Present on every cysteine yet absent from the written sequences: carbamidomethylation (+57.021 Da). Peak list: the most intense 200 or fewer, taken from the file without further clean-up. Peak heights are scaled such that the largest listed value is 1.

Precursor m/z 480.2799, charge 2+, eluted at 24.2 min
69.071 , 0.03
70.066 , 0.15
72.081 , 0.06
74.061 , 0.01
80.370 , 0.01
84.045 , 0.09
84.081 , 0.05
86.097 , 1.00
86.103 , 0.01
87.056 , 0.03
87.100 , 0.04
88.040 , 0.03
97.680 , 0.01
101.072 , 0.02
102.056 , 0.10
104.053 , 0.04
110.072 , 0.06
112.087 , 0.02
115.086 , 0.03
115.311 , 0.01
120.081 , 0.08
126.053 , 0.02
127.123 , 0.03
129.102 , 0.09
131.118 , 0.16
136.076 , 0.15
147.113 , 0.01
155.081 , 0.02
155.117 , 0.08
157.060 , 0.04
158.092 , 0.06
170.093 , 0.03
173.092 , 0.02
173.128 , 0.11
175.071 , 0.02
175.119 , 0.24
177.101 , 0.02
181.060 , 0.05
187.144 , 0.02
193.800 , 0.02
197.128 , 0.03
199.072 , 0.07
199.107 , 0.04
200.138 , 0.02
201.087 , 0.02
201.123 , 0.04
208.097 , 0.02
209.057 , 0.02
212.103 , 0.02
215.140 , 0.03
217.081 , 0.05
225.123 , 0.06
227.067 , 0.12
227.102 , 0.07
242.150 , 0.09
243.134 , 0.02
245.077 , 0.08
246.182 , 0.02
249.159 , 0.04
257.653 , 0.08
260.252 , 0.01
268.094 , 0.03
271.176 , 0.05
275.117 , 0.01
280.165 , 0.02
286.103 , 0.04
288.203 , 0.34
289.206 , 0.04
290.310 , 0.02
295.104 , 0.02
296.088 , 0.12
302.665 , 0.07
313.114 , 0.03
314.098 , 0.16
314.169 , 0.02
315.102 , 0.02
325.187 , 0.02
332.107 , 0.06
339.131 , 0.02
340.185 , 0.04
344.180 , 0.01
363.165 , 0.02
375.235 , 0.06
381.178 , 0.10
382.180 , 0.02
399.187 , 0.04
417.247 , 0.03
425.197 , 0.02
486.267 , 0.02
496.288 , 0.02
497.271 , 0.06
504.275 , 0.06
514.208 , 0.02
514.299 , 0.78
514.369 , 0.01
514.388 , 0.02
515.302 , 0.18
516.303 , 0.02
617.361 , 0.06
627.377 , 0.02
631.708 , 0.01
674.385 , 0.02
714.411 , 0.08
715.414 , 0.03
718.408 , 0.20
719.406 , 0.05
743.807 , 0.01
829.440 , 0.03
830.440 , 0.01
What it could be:
1) LQTLELSR (confidence 95%)
PTMs: none | Formula: C41H74N12O14 | Error: +0.5 ppm | Bonds covered: 5 of 7 | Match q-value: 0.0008 | Species: Echinococcus multilocularis | Measured neutral mass: 958.545 Da | Stretches of unproven order: L1-Q2, L6-S7
Identified fragments: Imm-T 74.061 | Imm-E-18 84.045 | Imm-L/I 86.097 | Imm-L/I isotope 87.100 | Imm-Q 101.072 | Imm-E 102.056 | Imm-R-17 112.087 | y1-17 158.092 | y1 175.119 | b2-17 225.123 | b2 242.150 | b3-18 325.187 | int. TLE 344.180 | y3 375.235 | y4-18 486.267 | y4 504.275 | y5 617.361 | y6 718.408 | y6 isotope 719.406 | y7-17 829.440 | y7-17 isotope 830.440
Probable second peptide in the scan: EDSIPELR (2+), giving b2 245.077 | y2 288.203 | b3 332.107 | y3 417.247 | y4 514.299 | y6 714.411

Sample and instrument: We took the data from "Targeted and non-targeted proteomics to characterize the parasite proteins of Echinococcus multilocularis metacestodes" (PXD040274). Species of origin: Echinococcus multilocularis. Vesicle tissue lysed in 8 M urea, reduced, alkylated, short SDS-PAGE, lane cut into five slices, in-gel trypsin digestion; nanoLC C18 40-min gradient on Q Exactive, data-dependent top-10 label-free acquisition. Sample conditions: material: metacestode vesicle tissue; method: nanoLC C18, Q Exactive, data-dependent label-free. The digest was prepared with trypsin. Fragmentation mode: HCD.